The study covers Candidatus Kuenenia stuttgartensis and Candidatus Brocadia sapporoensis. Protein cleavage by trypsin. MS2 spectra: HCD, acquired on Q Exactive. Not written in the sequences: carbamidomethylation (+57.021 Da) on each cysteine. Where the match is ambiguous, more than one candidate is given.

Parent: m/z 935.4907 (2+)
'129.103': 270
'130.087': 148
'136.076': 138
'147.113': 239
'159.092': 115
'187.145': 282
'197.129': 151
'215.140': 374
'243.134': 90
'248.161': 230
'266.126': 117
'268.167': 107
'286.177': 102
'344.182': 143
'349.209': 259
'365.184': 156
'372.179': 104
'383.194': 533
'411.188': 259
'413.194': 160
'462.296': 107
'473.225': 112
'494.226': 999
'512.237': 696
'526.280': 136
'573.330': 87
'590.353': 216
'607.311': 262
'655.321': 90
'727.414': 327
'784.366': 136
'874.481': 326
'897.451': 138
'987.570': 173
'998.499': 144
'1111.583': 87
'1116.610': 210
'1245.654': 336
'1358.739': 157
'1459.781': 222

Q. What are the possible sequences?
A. [Gln->pyro-Glu]-QDAITLEEIFHQITTK
ID confidence: high
Next best: none

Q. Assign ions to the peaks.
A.
129.103,y1-H2O
130.087,y1-NH3
147.113,y1
187.145,int(IT-CO)
197.129,int(IT-H2O)
215.140,int(IT)
243.134,int(LE)
248.161,y2
266.126,int(HQ)
268.167,int(AIT-H2O)
286.177,int(AIT)
344.182,int(TLE)
349.209,y3
372.179,int(LEE)
383.194,a4
411.188,b4
413.194,int(FHQ)
462.296,y4
473.225,int(TLEE)
494.226,b5-H2O
512.237,b5
526.280,int(IFHQ)
573.330,y5-NH3
590.353,y5
607.311,b6-H2O
727.414,y6
874.481,y7
987.570,y8
1116.610,y9
1245.654,y10
1358.739,y11
1459.781,y12

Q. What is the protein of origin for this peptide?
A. Putative ABC-type transport system (ATPase component) (KsCSTR_20420, Q1Q2T1, Kuenenia stuttgartiensis), residues 293 to 308.

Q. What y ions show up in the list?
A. y1, y2, y3, y4, y5, y6, y7, y8, y9, y10, y11 and y12.